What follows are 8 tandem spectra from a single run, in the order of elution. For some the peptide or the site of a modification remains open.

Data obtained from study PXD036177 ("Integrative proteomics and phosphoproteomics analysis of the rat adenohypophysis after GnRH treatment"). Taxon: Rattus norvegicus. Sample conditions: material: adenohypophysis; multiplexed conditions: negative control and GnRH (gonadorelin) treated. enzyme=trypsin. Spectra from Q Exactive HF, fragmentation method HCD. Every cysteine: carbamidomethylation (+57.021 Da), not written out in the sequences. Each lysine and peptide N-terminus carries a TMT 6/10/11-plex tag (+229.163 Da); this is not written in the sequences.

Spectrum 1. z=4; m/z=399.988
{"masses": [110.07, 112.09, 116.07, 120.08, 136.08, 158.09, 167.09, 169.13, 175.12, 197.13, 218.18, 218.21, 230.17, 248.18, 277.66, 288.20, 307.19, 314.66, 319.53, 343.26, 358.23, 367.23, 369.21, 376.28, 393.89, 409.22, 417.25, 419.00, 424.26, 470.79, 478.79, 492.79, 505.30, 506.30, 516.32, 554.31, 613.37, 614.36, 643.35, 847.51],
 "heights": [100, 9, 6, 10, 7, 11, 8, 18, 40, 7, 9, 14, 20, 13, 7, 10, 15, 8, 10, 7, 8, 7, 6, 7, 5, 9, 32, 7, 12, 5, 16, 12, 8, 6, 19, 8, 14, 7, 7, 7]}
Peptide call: RVPAHGHPVIER
Assignment confidence: high
Labelled peaks:
175.12 → y(1)
417.25 → y(3)
516.32 → y(4)
613.37 → y(5)
307.19 → y(5)²⁺
847.51 → b(6)
424.26 → b(6)²⁺
492.79 → b(7)²⁺
158.09 → y(1)-NH3
169.13 → VP-CO internal
197.13 → VP internal
110.07 → immonium H
112.09 → immonium R-NH3
230.17 → whole tag

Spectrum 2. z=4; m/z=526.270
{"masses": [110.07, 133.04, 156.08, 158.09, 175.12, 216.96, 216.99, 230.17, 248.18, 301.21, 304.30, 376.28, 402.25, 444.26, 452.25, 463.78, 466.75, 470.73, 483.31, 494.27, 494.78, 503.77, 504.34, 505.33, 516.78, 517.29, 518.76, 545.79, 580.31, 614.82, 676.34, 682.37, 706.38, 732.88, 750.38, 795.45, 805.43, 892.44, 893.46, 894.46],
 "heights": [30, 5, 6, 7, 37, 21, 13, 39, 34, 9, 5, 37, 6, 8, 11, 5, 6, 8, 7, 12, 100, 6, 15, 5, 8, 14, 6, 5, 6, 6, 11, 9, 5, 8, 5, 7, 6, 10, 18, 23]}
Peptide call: VDTHIHASSCM(ox)NQK
Assignment confidence: very high
Labelled peaks:
376.28 → y(1)
444.26 → b(2)
682.37 → b(4)
795.45 → b(5)
466.75 → b(6)²⁺
545.79 → b(8)²⁺
580.31 → b(9)-H2O²⁺
110.07 → immonium H
133.04 → immonium C(cam)
230.17 → whole tag

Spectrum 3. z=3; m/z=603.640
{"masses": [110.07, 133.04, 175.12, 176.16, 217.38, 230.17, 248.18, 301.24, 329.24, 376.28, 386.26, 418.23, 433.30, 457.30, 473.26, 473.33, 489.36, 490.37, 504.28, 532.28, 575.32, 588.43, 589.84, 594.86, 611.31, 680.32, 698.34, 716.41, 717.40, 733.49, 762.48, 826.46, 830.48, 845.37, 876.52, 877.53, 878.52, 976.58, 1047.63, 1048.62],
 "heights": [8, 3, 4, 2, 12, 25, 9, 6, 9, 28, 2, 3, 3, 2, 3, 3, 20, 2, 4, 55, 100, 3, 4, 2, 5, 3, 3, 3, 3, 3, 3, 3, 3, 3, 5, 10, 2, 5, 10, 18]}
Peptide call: M(ox)YASM(ox)SDCLIK
Assignment confidence: very high
Labelled peaks:
376.28 → y(1)
489.36 → y(2)
762.48 → y(4)
611.31 → b(3)
698.34 → b(4)
845.37 → b(5)
680.32 → b(4)-H2O
133.04 → immonium C(cam)
230.17 → whole tag

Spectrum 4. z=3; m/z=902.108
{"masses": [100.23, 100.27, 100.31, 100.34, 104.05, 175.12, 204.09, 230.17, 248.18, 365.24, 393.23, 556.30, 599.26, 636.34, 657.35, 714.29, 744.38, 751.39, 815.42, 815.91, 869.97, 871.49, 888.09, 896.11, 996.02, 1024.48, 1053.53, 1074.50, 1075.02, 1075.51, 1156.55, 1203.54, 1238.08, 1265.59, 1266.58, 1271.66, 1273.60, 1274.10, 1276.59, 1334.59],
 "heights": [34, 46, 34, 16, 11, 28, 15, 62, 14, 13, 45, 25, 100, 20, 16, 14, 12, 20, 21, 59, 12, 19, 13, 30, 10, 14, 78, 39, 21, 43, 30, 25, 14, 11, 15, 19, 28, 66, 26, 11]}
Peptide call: YYTSASGDEMVSLKDYCTR
Assignment confidence: very high
Labelled peaks:
175.12 → y(1)
599.26 → y(4)
714.29 → y(5)
1271.66 → y(8)
636.34 → y(8)²⁺
751.39 → y(10)²⁺
815.91 → y(11)²⁺
1024.48 → y(16)²⁺
1075.02 → y(17)²⁺
1156.55 → y(18)²⁺
393.23 → b(1)
556.30 → b(2)
657.35 → b(3)
744.38 → b(4)
815.42 → b(5)
1074.50 → b(8)
1203.54 → b(9)
1334.59 → b(10)
996.02 → b(14)²⁺
1053.53 → b(15)²⁺
1265.59 → b(18)²⁺
365.24 → a(1)
896.11 → precursor-H2O³⁺
104.05 → immonium M
230.17 → whole tag
1075.51 → b(8) isotope

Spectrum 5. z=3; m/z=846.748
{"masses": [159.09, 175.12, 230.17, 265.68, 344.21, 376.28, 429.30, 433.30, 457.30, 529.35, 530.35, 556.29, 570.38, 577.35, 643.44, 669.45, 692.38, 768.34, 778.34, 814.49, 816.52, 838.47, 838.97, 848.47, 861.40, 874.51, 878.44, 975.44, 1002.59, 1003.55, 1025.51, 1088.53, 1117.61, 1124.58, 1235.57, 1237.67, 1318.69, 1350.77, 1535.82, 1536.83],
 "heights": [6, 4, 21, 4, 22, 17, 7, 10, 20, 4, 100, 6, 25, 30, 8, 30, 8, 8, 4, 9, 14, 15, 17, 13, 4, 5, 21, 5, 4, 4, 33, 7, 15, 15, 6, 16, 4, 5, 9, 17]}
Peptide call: NPDGTM(ox)NLM(ox)NWECAIPGK
Assignment confidence: very high
Labelled peaks:
376.28 → y(1)
433.30 → y(2)
530.35 → y(3)
265.68 → y(3)²⁺
643.44 → y(4)
874.51 → y(6)
1003.55 → y(7)
344.21 → b(1)
556.29 → b(3)
861.40 → b(6)
975.44 → b(7)
1088.53 → b(8)
1235.57 → b(9)
159.09 → immonium W
230.17 → whole tag
Another precursor seems to contribute: NILVFGEDGSGK (2+), giving b(2) 457.30, b(3) 570.38, y(4) 577.35, b(4) 669.45, y(5) 692.38, b(5) 816.52, y(7) 878.44, b(7) 1002.59, y(8) 1025.51, b(8) 1117.61, y(9) 1124.58, y(10) 1237.67, b(11) 1318.69

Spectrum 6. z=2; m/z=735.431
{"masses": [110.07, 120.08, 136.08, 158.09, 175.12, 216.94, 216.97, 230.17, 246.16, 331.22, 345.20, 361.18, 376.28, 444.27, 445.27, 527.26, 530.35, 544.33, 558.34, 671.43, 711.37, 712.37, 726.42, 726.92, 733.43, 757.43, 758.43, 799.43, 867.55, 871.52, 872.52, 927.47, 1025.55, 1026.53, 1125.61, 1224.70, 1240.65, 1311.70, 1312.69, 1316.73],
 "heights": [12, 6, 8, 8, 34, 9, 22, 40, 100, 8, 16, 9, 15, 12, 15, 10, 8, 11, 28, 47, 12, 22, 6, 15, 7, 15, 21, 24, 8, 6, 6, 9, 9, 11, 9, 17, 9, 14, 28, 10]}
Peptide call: TNIIPVIEDAR
Assignment confidence: high
Alternative assignments: TNIIPVLEDAR [very low]
Labelled peaks under the best match:
175.12 → y(1)
246.16 → y(2)
361.18 → y(3)
799.43 → y(7)
331.22 → b(1)
445.27 → b(2)
558.34 → b(3)
671.43 → b(4)
867.55 → b(6)
1224.70 → b(9)
158.09 → y(1)-NH3
530.35 → a(3)
726.92 → precursor-NH3²⁺
230.17 → whole tag

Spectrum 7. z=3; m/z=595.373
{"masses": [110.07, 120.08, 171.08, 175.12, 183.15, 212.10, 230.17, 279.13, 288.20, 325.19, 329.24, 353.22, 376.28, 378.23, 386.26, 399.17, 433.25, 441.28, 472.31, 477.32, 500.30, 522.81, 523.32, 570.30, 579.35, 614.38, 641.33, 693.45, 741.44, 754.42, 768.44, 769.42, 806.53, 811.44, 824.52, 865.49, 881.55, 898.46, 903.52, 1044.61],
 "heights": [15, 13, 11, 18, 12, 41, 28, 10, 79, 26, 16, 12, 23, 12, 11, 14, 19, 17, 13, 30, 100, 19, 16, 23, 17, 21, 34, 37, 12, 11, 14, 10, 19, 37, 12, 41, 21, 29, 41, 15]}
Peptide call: VPPAVIIPPAAPLSGR
Assignment confidence: high
Labelled peaks:
175.12 → y(1)
768.44 → y(8)
865.49 → y(9)
433.25 → y(9)²⁺
329.24 → b(1)
693.45 → b(5)
806.53 → b(6)
230.17 → whole tag
Another precursor seems to contribute: VGNPWDPNILYGPLHTK (4+), giving y(1) 376.28, b(2) 386.26, y(2) 477.32, b(3) 500.30, y(3) 614.38, y(5) 824.52, y(6) 881.55, b(6) 898.46, y(7) 1044.61

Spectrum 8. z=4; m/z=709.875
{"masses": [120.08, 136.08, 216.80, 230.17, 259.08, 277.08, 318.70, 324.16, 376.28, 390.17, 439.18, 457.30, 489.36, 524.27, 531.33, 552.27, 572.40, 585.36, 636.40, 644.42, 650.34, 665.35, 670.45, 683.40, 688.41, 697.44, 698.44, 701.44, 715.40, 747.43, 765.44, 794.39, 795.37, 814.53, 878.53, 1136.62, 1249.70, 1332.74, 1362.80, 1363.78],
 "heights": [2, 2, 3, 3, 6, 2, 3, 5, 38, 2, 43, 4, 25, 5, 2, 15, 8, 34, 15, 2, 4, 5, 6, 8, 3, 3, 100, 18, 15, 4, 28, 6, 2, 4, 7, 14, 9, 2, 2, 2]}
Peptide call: STLINSLFLTDLYSPEYPGPSHR
Assignment confidence: low
Labelled peaks:
650.34 → y(6)
531.33 → b(3)
644.42 → b(4)
120.08 → immonium F
136.08 → immonium Y
230.17 → whole tag
Another precursor seems to contribute: NLQIPPEDLIEM(ox)LK (3+), giving y(1) 376.28, b(2) 457.30, y(2) 489.36, b(3) 585.36, y(3) 636.40, b(4) 698.44, y(4) 765.44, y(5) 878.53, b(8) 1136.62, b(9) 1249.70, y(9) 1332.74